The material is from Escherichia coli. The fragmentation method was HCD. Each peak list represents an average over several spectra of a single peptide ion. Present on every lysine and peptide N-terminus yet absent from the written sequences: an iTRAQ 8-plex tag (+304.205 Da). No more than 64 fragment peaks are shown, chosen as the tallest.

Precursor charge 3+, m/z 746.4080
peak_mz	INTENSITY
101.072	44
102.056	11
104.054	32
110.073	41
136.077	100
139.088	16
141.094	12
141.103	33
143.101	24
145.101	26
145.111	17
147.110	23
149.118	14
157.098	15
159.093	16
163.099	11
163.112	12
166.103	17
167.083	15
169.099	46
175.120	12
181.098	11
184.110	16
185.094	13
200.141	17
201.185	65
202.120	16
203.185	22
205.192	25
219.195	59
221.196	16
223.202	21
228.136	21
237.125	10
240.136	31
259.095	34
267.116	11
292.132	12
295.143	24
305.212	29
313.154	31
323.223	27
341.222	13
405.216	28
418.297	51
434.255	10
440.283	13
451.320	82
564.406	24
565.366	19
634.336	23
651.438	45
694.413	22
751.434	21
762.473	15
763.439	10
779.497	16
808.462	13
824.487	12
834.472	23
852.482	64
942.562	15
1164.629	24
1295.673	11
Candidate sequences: {"LFEGTPSQMYQSLK": 0.99}
Molecular formula: C87[13C]14H161N23[15N]2O29S
Monoisotopic mass: 2236.2023 Da
Bonds covered: 11 of 13
Residues whose order the peaks leave open: P6-Q8
Annotated peaks: 101.072 = imm. Q, 102.056 = imm. E, 104.054 = imm. M, 136.077 = imm. Y, 295.143 = internal-PSQ-H2O, 305.212 = tag ion, 313.154 = internal-PSQ, 418.297 = b1+, 451.320 = y1+, 564.406 = y2+, 565.366 = b2+, 651.438 = y3+, 694.413 = b3+, 751.434 = b4+, 762.473 = y4-NH3+, 779.497 = y4+, 824.487 = a5+, 834.472 = b5-H2O+, 852.482 = b5+, 942.562 = y5+, 1164.629 = b8+, 1295.673 = b9+